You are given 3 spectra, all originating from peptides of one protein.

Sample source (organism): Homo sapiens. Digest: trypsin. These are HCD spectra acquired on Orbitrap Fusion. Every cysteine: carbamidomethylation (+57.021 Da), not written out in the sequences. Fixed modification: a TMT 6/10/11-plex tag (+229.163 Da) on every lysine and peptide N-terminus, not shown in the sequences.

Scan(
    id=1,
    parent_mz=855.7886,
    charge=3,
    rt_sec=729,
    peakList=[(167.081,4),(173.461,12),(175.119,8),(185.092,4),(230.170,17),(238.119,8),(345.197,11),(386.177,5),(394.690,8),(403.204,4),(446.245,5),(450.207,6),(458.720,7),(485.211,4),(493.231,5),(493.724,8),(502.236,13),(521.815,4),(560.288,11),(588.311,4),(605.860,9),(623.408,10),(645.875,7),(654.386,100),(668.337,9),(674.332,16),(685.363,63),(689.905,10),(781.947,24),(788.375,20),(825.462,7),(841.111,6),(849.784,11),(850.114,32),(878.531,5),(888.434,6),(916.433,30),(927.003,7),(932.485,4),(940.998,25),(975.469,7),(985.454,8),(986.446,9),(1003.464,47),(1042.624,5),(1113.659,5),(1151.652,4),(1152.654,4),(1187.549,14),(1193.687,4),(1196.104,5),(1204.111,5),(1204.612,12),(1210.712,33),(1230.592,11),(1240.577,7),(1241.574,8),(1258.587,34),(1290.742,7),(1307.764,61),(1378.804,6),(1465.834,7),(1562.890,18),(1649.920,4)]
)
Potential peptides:
1. N[+0.9840]TNNNQSPSAPPAKPPSTQR, 99%
Annotated peaks:
internal SP-H2O	167.081
y(1)	175.119
internal SP	185.092
cleaved tag	230.170
b(1)	345.197
b(2)	446.245
y(7)++	521.815
b(3)	560.288
y(5)	588.311
y(9)++	605.860
internal PPAK	623.408
y(10)-NH3++	645.875
y(10)++	654.386
y(6)-NH3	668.337
b(4)	674.332
y(6)	685.363
y(11)++	689.905
y(13)++	781.947
b(5)	788.375
y(14)++	825.462
p-H2O+++	849.784
p-NH3+++	850.114
a(6)	888.434
b(6)	916.433
b(14)-NH3++	932.485
b(14)++	940.998
a(7)	975.469
b(7)-H2O	985.454
b(7)-NH3	986.446
b(7)	1003.464
y(7)	1042.624
y(8)	1113.659
b(9)	1187.549
y(9)-NH3	1193.687
y(9)	1210.712
a(10)	1230.592
b(10)-H2O	1240.577
b(10)-H2O M+1	1241.574
b(10)	1258.587
y(10)-NH3	1290.742
y(10)	1307.764
y(11)	1378.804
y(12)	1465.834
y(13)	1562.890
y(14)	1649.920

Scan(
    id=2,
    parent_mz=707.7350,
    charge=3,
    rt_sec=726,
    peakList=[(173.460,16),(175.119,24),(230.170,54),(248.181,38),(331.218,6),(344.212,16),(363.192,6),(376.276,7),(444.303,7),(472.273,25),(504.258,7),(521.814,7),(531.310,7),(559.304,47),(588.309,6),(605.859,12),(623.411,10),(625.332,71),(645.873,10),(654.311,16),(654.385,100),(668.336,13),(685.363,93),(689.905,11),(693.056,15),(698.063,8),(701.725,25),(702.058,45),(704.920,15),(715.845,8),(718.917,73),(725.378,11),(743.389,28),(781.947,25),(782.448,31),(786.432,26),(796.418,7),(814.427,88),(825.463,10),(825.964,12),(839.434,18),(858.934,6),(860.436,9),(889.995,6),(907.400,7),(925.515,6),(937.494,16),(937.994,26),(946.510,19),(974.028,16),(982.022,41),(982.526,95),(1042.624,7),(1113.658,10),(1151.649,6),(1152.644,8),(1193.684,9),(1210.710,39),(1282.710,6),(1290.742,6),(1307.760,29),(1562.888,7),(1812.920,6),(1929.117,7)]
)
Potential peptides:
1. NQSPSAPPAKPPSTQR, 99%
Annotated peaks:
y(1)	175.119
cleaved tag	230.170
b(1)	344.212
b(2)	472.273
y(7)++	521.814
a(3)	531.310
b(3)	559.304
y(5)	588.309
y(9)++	605.859
internal PPAK	623.411
y(10)-NH3++	645.873
y(10)++	654.385
y(6)-NH3	668.336
y(6)	685.363
y(11)++	689.905
p-H2O+++	701.725
p-NH3+++	702.058
b(10)++	718.917
b(5)-H2O	725.378
b(5)	743.389
y(13)++	781.947
y(13)++ M+1	782.448
a(6)	786.432
b(6)-H2O	796.418
b(6)	814.427
y(14)++	825.463
y(14)++ M+1	825.964
y(7)	1042.624
y(8)	1113.658
y(9)-NH3	1193.684
y(9)	1210.710
y(10)-NH3	1290.742
y(10)	1307.760
y(13)	1562.888

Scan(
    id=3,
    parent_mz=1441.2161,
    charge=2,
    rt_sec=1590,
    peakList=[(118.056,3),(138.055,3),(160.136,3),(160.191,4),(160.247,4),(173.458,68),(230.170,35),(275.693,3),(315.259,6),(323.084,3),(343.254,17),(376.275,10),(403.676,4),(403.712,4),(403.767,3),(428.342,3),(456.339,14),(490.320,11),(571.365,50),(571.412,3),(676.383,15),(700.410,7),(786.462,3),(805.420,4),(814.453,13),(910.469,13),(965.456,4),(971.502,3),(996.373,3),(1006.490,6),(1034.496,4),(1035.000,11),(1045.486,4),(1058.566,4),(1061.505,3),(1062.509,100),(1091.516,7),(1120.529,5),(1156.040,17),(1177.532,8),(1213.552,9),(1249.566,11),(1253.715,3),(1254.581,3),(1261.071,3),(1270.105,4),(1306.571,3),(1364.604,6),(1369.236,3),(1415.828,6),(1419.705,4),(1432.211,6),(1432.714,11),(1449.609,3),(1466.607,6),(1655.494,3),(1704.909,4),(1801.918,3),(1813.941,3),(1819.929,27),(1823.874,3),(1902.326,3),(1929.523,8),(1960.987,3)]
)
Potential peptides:
1. LLN[+0.9840]ENPFKCEDPCEGENK, 99%
Annotated peaks:
cleaved tag	230.170
a(1)	315.259
b(1)	343.254
y(1)	376.275
a(2)	428.342
b(2)	456.339
y(2)	490.320
b(3)	571.365
y(4)	676.383
b(4)	700.410
y(5)	805.420
b(5)	814.453
b(11)++	910.469
y(6)	965.456
internal PFKCED	1006.490
y(13)++	1034.496
y(7)-NH3	1045.486
b(7)	1058.566
y(7)	1062.509
y(14)++	1091.516
y(15)++	1156.040
y(8)	1177.532
y(16)++	1213.552
y(17)++	1270.105
y(9)	1306.571
b(8)	1415.828
p-H2O++	1432.211
p-NH3++	1432.714
y(10)	1466.607
b(10)	1704.909
b(11)-H2O	1801.918
b(11)	1819.929
y(11)	1823.874

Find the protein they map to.
A-kinase anchor protein 4 (AKAP4, Q5JQC9).

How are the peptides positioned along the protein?
NTNNNQSPSAPPAKPPSTQR (184-203), NQSPSAPPAKPPSTQR (188-203), LLNENPFKCEDPCEGENK (637-654).

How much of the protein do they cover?
The protein has 854 residues and they cover 38 of them (4%).